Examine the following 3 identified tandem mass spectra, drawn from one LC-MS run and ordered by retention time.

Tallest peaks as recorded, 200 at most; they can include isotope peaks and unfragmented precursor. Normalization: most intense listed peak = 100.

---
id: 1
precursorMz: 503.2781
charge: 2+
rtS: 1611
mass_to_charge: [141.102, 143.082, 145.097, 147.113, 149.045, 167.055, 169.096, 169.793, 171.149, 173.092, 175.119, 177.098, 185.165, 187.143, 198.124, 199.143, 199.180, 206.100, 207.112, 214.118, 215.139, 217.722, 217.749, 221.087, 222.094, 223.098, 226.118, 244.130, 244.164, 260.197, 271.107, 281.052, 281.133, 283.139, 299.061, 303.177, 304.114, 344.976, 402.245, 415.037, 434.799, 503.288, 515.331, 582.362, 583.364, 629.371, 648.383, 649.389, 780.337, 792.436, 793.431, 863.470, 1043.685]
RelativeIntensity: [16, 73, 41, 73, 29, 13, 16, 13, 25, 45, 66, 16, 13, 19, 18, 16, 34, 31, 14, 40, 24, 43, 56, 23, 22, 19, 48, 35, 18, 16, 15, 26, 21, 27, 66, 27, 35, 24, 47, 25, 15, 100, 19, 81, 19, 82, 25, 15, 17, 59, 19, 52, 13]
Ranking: {"AAAYNLVQR": "near certain"}
Source protein: ATP-dependent 6-phosphofructokinase, liver type (PFKL, A1A4J1) | Location: 100-108 | Organism: Bos taurus | Residues whose order the peaks leave open: none
Marked peaks:
- 143.08: b2
- 175.12: y1
- 214.12: b3
- 303.18: y2
- 402.25: y3
- 515.33: y4
- 629.37: y5
- 792.44: y6
- 863.47: y7

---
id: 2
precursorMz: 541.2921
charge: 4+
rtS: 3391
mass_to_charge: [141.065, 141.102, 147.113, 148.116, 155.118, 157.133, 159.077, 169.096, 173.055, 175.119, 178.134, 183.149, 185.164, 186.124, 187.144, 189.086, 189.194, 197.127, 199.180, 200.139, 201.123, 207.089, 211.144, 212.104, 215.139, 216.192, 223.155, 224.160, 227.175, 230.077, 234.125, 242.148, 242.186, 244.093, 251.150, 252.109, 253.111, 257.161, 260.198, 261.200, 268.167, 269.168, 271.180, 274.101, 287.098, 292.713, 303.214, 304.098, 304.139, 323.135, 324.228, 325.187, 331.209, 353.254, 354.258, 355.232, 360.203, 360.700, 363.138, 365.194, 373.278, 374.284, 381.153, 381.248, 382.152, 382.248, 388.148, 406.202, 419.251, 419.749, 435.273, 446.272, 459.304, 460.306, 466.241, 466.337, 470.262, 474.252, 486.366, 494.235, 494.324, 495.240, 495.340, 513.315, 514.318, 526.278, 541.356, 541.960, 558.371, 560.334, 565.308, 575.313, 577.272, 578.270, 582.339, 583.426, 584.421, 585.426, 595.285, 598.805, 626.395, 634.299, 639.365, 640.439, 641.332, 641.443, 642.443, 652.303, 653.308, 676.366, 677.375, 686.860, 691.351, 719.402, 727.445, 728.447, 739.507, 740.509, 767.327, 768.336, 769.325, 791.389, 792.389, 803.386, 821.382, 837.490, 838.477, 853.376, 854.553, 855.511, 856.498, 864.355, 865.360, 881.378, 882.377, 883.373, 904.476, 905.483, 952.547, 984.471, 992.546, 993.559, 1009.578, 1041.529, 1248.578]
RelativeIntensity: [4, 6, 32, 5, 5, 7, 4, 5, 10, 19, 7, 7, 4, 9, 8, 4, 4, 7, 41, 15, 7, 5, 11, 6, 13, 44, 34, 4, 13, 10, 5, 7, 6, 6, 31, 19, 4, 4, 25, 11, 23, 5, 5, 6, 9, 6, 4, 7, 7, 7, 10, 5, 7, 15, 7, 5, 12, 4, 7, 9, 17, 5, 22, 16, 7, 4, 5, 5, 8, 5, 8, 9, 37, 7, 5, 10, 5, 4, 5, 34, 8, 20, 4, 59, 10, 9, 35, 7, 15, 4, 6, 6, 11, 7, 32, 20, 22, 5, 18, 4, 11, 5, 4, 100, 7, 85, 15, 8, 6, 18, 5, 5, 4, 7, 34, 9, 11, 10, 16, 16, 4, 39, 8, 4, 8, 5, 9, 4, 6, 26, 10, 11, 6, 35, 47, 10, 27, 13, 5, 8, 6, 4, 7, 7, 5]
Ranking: {"NIHINDNVLHSAFEVGVRK": "very likely"}
Source protein: GDP-L-fucose synthase (GFUS, A0A3Q1M2A1) | Location: 186-204 | Organism: Bos taurus | Residues whose order the peaks leave open: N1-H3, I4-N7, V8-L9, S11-E14, G16-V17
Marked peaks:
- 147.11: y1
- 148.12: y1 M+1
- 200.14: a2
- 271.18: y5-NH3^2
- 303.21: y2
- 365.19: b3
- 459.30: y4
- 460.31: y4 M+1
- 558.37: y5
- 565.31: y10^2
- 719.40: y13-H2O^2
- 803.39: b7-H2O
- 821.38: b7
- 992.55: y9
Another precursor seems to contribute: HNELTGDNVGPLILK (3+, m/z 540.63): b2 252.11, y2 260.20, y3 373.28, b3 381.15, y4 486.37, b4 494.24, b5 595.29, y6 640.44, b6 652.30, y7 739.51, b7 767.33, b8 881.38

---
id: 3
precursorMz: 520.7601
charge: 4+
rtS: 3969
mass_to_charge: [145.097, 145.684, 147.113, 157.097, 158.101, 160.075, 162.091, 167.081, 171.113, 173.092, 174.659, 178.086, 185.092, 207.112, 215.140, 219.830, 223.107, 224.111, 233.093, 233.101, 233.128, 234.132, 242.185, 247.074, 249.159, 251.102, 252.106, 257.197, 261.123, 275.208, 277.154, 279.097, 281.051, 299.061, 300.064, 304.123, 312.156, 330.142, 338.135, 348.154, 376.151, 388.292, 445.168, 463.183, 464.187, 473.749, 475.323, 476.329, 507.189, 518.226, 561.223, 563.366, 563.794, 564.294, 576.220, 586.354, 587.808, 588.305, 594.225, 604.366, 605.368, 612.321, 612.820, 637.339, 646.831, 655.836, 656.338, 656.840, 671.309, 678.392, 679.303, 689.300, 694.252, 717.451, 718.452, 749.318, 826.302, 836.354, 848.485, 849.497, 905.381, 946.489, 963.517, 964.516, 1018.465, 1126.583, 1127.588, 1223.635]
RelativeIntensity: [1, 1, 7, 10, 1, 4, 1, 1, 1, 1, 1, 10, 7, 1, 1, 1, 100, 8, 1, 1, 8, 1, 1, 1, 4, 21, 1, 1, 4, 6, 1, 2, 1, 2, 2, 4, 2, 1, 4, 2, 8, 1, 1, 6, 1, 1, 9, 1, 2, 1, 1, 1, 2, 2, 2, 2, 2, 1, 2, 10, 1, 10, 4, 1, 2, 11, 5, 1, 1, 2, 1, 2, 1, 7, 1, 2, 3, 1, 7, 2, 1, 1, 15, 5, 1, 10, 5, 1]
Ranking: {"LYASDQEVLDMHDFLRK": "very likely"}
Residues whose order the peaks leave open: L1-Y2, A3-E7, L9-D10, M11-H12, F14-R16
Marked peaks:
- 147.11: y1
- 249.16: a2
- 277.15: b2
- 473.75: y7^2
- 563.37: y4
- 587.81: y9^2
- 588.31: y9^2 M+1
- 637.34: y10^2
- 678.39: y5
- 946.49: y7
Another precursor seems to contribute: SYSPYDMLESIKK (3+, m/z 520.93): b2 251.10, y2 275.21, b3 338.14, y3 388.29, y4 475.32, y5 604.37, y6 717.45, y7 848.49, y8 963.52, y9 1126.58, y10 1223.64

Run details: The sample was prepared from Bos taurus. Experimental condition: material: anterior pituitary; time: 21 weeks of age. Proteolysis: trypsin. Which instrument and fragmentation? Q Exactive HF and HCD.